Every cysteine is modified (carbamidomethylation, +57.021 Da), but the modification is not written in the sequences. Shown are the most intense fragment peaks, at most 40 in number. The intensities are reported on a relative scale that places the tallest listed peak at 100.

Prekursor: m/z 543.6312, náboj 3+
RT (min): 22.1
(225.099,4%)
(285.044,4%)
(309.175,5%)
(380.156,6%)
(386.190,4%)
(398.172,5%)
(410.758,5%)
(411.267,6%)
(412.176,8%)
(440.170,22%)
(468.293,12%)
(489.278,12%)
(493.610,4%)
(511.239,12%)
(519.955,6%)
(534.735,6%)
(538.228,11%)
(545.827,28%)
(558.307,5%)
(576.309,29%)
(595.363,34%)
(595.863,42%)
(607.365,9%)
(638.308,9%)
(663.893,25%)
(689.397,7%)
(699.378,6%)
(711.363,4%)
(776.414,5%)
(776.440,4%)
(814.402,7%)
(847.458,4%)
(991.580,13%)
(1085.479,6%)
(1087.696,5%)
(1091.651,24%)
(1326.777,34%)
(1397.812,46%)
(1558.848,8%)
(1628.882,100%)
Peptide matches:
1) ACAHVVGNPVRPPVR (99%)
Theoretical neutral mass: 1627.8729 Da | Precursor error: -0.7 ppm | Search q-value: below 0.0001 | Source protein: UDP-N-acetylglucosamine--N-acetylmuramyl-(pentapeptide) pyrophosphoryl-undecaprenol N-acetylglucosamine transferase (murG, B8H091) | Location: 156-170 | Protein's organism: Caulobacter vibrioides | Observed mass: 1627.872 Da
Marked peaks:
m/z 410.76: y7(2+)
m/z 412.18: a4
m/z 440.17: b4
m/z 468.29: y4
m/z 519.96: y14(3+)
m/z 545.83: y10(2+)
m/z 595.36: y11(2+)
m/z 595.86: y11(2+) 13C
m/z 607.37: y5-NH3
m/z 638.31: b6
m/z 663.89: y12(2+)
m/z 991.58: y9
m/z 1326.78: y12
m/z 1397.81: y13
m/z 1628.88: precursor

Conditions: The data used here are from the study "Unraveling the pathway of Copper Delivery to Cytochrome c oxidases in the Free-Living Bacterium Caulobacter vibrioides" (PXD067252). Species of origin: Caulobacter vibrioides NA1000. The sample: strain: NA1000; material: whole cells. Proteolytic enzyme: trypsin. The measurements were made on timsTOF Pro.